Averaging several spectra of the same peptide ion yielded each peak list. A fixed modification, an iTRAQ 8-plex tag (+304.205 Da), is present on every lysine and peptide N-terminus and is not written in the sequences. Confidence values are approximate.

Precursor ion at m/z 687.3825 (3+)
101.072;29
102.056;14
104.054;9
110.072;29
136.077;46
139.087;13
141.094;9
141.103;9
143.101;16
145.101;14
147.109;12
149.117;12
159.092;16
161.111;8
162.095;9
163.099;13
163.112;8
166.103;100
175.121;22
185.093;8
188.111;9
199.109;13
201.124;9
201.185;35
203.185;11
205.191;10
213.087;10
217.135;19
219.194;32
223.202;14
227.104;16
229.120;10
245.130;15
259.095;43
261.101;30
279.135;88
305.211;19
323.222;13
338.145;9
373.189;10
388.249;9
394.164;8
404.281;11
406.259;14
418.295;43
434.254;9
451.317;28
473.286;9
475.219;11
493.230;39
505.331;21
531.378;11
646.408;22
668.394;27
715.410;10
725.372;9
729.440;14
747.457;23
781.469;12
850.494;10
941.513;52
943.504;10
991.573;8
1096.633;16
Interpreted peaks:
175.121 y1
473.286 y4
715.410 y6
941.513 y8
418.295 b1
531.378 b2
646.408 b3
747.457 b4
991.573 b6
729.440 b4-H2O
101.072 immonium Q
102.056 immonium E
305.211 tag ion
Best match: IIDTPFQPELENAIR
Estimated confidence: 99%
Formula: C86[13C]7H150N23[15N]O28
Theoretical neutral mass: 2059.1257 Da
Bonds covered: 9 of 14
Protein: Phosphoenolpyruvate synthase (ppsA, P23538)

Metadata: Sample species: Escherichia coli. MS/MS fragmentation: HCD.